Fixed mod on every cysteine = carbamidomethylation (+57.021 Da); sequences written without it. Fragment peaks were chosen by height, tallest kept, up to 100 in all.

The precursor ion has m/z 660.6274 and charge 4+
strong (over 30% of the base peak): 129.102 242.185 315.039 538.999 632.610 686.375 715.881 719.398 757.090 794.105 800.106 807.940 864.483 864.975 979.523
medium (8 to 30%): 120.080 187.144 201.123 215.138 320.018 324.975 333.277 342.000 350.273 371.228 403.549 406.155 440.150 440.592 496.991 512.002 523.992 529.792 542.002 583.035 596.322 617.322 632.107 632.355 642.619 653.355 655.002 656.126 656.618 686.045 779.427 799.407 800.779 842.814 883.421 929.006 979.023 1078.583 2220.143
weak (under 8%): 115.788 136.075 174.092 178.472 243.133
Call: IKELVVTQ(deam)LGYDTRVTILGHVQR
How sure: 95%
Elemental formula: C118H199N33O35
Precursor mass error: -0.1 ppm
Cleavages seen: 11 of 22
Source protein: ATP-dependent 6-phosphofructokinase, platelet type (PFKP, Q01813)
Residues: 288-310
Order not shown by the fragments: Y11-L18, G19-R23
Peak identities: immonium Y 136.075, int(TI-CO) 187.144, int(VT) 201.123, int(TI) 215.138, b2 242.185, int(EL) 243.133, b3 371.228, y5 596.322, y22(4+) 632.355, y22(4+) 13C 632.610, y17(3+) 653.355, p-H2O(4+) 656.126, y18(3+) 686.375, y19(3+) 719.398, y20(3+) 757.090, y13(2+) 779.427, y21(3+) 800.106, y14(2+) 807.940, y22(3+) 842.814, y15(2+) 864.483, y16(2+) 929.006, y17(2+) 979.523, y19(2+) 1078.583

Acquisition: Origin (species): Homo sapiens. Peptides were generated by digestion with trypsin. Acquired with HCD fragmentation.